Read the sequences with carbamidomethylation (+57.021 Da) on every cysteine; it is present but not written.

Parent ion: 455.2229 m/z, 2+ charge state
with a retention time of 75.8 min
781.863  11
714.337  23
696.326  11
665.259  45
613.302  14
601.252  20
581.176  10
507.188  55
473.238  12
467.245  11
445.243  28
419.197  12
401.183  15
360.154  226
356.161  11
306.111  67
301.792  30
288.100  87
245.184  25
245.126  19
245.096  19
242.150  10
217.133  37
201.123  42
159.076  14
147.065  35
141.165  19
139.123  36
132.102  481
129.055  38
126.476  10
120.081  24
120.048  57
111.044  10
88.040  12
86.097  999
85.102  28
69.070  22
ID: GTM[Oxidation]PFDIL (confidence 95%)
Chemical formula: C41H64N8O13S; Calculated mass: 908.4314 Da; Mass error: -0.1 ppm; Explained intensity: 81%; Cleavages seen: 4 of 7; From protein: Peptidase A1 domain-containing protein (SMACR_07843, A0A8S8ZLD4); Order not fixed by the main ion series: G1-T2, P4-D6
Assigned peaks: 86.10 [imm(L/I)]; 88.04 [imm(D)]; 120.08 [imm(F)]; 132.10 [y1]; 159.08 [b2]; 217.13 [int PF-CO]; 245.10 [int M[Oxidation]P]; 245.13 [int PF]; 245.18 [y2]; 288.10 [b3-H2O]; 306.11 [b3]; 360.15 [int PFD]; 473.24 [int PFDI]; 507.19 [int M[Oxidation]PFD]; 665.26 [b6]

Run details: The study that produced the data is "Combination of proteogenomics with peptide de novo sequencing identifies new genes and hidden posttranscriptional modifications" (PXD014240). Sample source (organism): Sordaria macrospora. For digestion, trypsin was used.